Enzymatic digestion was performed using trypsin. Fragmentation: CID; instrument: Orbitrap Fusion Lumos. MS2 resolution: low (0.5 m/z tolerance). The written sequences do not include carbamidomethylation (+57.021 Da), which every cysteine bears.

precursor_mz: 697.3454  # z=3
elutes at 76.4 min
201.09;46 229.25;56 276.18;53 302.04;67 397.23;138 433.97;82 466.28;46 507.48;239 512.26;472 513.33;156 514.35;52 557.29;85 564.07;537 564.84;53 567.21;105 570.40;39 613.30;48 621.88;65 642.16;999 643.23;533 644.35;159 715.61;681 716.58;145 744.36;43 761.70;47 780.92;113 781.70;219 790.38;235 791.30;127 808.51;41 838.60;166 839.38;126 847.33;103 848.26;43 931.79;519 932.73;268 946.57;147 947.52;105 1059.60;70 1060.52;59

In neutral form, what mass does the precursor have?
(m/z − 1.00728) × 3 = 2089.014 Da.

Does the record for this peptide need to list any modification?
None.

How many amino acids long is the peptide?
Number of residues: 18.

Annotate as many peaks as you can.
276.18 y2 +TR | 557.29 y5 +PAL | 433.97 y8(2+) +DGH | 507.48 y9(2+) +F | 564.07 y10(2+) +I | 642.16 y12(2+) +GV | 715.61 y13(2+) +F | 780.92 y14(2+) +M | 838.60 y15(2+) +D | 931.79 y16(2+) +W | 229.25 b2 +EV | 808.51 b6 | 397.23 b3-H2O | 512.26 b4-H2O | 790.38 b6-H2O | 847.33 b7-H2O | 1059.60 b9-H2O | 201.09 a2 | 513.33 b4-H2O iso1 | 791.30 b6-H2O iso1 | 848.26 b7-H2O iso1 | 1060.52 b9-H2O iso1

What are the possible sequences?
EVWDMFGVIFDGHPALTR
Estimated confidence: 99%